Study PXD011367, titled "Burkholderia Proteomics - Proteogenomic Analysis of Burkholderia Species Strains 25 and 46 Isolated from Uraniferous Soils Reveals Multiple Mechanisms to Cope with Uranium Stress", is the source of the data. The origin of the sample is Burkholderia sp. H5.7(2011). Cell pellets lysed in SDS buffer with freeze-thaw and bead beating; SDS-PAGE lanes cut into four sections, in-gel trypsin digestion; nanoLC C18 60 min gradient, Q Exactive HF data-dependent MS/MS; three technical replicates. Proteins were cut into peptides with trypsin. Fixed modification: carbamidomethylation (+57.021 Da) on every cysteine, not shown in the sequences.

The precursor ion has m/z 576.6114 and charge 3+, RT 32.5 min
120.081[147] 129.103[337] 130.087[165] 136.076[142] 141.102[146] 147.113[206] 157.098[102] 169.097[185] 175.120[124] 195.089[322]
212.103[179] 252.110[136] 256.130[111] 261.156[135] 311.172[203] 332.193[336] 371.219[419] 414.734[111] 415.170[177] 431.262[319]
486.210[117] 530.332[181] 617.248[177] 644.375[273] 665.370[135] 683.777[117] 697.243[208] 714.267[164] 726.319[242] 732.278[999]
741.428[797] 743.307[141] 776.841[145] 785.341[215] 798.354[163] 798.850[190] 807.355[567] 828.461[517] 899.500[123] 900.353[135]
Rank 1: GHGFSMDPASPNVVAGGK
ID confidence: firm
Other possibilities: none
Precursor mass error: +1.5 ppm | Bond coverage: 14 of 17 | Neutral mass: 1726.812 Da | Residues the ladder does not order: G1-H2, F4-S5
Peak annotations: 120.081 = imm(F), 129.103 = y(1)-H2O, 130.087 = y(1)-NH3, 141.102 = internal PA-CO, 147.113 = y(1), 169.097 = internal PA, 195.089 = b(2), 212.103 = internal PN, 252.110 = b(3), 256.130 = internal PAS, 261.156 = y(3), 311.172 = internal PNV, 332.193 = y(4), 371.219 = y(8)++, 414.734 = y(9)++, 415.170 = b(8)++, 431.262 = y(5), 486.210 = b(5), 530.332 = y(6), 617.248 = b(6), 644.375 = y(7), 714.267 = b(7)-H2O, 732.278 = b(7), 741.428 = y(8), 828.461 = y(9), 899.500 = y(10)